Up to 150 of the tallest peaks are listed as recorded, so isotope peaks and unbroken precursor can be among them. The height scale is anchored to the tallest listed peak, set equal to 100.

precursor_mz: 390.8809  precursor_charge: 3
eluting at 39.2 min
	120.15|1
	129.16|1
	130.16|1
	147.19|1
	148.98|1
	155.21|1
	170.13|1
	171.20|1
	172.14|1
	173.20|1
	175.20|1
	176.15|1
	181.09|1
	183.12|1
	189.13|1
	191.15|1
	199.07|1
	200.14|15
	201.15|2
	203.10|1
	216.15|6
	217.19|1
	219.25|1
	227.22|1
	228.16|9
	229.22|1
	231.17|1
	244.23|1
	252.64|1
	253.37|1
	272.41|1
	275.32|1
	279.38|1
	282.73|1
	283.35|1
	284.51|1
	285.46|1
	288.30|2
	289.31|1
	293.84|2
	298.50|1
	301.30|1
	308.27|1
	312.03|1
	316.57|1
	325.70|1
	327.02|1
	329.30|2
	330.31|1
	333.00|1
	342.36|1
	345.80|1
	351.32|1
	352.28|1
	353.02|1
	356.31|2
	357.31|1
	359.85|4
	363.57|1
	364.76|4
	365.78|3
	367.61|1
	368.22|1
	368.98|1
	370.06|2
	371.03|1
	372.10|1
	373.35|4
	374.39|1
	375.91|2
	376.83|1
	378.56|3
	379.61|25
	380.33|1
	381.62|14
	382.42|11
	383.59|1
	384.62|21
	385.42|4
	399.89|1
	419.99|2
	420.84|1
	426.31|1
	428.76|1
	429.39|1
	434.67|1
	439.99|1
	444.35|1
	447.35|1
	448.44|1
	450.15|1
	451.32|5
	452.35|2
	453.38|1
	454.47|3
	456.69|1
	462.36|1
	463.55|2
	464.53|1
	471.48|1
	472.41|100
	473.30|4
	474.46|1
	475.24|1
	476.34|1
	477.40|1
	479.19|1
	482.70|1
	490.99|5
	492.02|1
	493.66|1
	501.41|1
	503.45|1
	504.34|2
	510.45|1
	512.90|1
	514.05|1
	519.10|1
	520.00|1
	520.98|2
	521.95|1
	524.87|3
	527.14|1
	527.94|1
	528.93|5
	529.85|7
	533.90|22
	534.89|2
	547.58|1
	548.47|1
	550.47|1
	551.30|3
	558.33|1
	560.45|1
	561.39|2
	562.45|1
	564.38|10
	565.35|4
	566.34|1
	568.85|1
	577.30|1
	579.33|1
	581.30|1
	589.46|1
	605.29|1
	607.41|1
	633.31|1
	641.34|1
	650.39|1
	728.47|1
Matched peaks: 364.76 (y(6)^2); 472.41 (y(8)^2 +SQ); 528.93 (y(9)^2 +L); 228.16 (b(2) +NL); 200.14 (a(2))
Match: NLSQSHPLFK 0.99
Elemental formula: C53H83N15O15
Monoisotopic mass: 1169.6193 Da
Mass error: +1.3 ppm
Bonds covered: 3 of 9
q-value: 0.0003
Stretches of unproven order: S3-Q4, S5-K10

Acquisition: The analysed material came from Magallana gigas. Sample conditions: material: gill mitochondria; extract: phosphoprotein-enriched mitochondrial proteins. Enzyme: trypsin. Fragmentation was done with CID. Fragments were measured at unit resolution, so match them within 0.5 m/z.